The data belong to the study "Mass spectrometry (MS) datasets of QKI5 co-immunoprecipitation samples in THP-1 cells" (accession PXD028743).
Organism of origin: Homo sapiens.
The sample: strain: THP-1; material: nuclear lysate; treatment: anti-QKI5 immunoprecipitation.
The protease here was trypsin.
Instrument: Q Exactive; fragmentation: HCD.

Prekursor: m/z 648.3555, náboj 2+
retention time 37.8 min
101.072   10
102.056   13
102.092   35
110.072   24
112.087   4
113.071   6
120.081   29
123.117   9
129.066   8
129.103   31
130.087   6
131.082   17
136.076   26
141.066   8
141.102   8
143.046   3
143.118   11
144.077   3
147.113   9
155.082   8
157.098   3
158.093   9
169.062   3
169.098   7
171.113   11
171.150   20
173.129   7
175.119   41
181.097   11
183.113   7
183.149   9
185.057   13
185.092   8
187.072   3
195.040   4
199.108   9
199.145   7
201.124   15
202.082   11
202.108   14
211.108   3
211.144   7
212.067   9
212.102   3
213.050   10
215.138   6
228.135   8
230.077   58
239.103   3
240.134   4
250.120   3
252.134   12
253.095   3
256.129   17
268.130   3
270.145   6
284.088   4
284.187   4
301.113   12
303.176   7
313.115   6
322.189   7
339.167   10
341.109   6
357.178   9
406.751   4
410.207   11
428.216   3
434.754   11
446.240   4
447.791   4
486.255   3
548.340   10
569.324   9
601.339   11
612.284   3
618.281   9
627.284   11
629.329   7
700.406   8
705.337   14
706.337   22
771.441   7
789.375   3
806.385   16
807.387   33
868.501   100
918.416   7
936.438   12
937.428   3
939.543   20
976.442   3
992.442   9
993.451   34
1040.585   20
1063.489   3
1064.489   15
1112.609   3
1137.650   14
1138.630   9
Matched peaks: 868.50 -> y9, 175.12 -> y1, 1040.59 -> y11, 939.54 -> y10, 131.08 -> a1, 256.13 -> b2, 1137.65 -> y12, 252.13 -> internal PTA-18, 410.21 -> b4-18, 434.75 -> y9^2, 601.34 -> y6, 339.17 -> b3-18, 357.18 -> b3, 158.09 -> y1-17, 569.32 -> y12^2, 700.41 -> y7, 228.14 -> a2, 303.18 -> y3, 771.44 -> y8, 270.15 -> internal PTA, 112.09 -> imm. R-17, 240.13 -> internal APA, 428.22 -> b4
Leading candidate: (cam)-TPTAPAVNLAGAR - favoured, 70% or none of these - outside chance, 30%
Measured neutral mass: 1294.696 Da